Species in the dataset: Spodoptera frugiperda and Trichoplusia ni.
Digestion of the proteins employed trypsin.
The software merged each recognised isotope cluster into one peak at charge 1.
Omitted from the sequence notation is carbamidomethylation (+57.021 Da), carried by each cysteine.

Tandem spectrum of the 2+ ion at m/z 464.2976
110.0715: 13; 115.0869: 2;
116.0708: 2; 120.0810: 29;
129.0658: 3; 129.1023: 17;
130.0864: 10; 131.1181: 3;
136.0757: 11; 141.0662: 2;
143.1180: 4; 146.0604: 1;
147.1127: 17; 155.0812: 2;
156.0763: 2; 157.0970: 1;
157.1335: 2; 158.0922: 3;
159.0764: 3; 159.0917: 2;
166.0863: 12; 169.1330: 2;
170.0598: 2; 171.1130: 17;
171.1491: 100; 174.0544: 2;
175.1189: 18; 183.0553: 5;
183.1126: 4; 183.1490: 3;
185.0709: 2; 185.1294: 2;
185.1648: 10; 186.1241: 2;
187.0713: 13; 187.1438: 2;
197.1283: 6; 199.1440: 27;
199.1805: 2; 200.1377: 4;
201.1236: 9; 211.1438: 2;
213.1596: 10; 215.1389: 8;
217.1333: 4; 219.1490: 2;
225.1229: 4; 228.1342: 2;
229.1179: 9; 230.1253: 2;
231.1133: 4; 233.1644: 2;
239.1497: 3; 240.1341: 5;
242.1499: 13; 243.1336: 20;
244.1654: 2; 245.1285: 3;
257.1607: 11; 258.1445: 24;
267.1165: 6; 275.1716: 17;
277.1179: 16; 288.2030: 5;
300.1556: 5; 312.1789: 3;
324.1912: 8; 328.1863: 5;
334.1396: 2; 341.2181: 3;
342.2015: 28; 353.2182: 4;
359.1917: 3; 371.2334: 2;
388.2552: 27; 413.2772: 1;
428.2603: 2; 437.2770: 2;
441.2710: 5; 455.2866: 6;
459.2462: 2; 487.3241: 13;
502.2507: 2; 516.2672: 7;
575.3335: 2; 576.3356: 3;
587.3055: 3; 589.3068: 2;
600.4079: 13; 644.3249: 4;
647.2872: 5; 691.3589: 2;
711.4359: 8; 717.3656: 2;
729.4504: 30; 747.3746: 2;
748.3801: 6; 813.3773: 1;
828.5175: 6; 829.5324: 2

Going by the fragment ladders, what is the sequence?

The precursor's neutral mass is 926.581 Da, given m/z 464.2976 and charge 2+.

Here is the y series, read from the C-terminus and starting from water plus a proton (19.018):
y1 147.1127: +128.0949 = K
y2 275.1716: +128.0589 = Q
y3 388.2552: +113.0836 = L/I
y4 487.3241: +99.0689 = V
y5 600.4079: +113.0838 = L/I
y6 729.4504: +129.0425 = E
y7 828.5175: +99.0671 = V
Difference between MH+ and the last y ion: 99.07 = V

For the b series, read from the N-terminus and start from a proton (1.007):
b2 199.1440: +198.1367 = perhaps V + V
b3 328.1863: +129.0423 = E
b4 441.2710: +113.0847 = L/I

The matching peptide is VVELVLQK; 926.580 Da is its calculated mass. The ladders do not distinguish L from I.

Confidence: 0.99
Peak annotations: y1 at 147.1127, y2 at 275.1716, y3 at 388.2552, y4 at 487.3241, y4(2+) at 244.1654, y5 at 600.4079, y6 at 729.4504, y7 at 828.5175, b2 at 199.1440, b3 at 328.1863, b4 at 441.2710, y1-H2O at 129.1023, y1-NH3 at 130.0864, y2-H2O at 257.1607, y2-NH3 at 258.1445, y6-H2O at 711.4359, a2 at 171.1491, a4 at 413.2772, internal-LV-CO at 185.1648, internal-VE-CO at 201.1236, internal-LV at 213.1596, internal-EL-CO at 215.1389, internal-EL-H2O at 225.1229, internal-VE at 229.1179, internal-LQ at 242.1499, internal-EL at 243.1336, internal-VEL-H2O at 324.1912, internal-VLQ at 341.2181, internal-VEL at 342.2015, internal-ELVL at 455.2866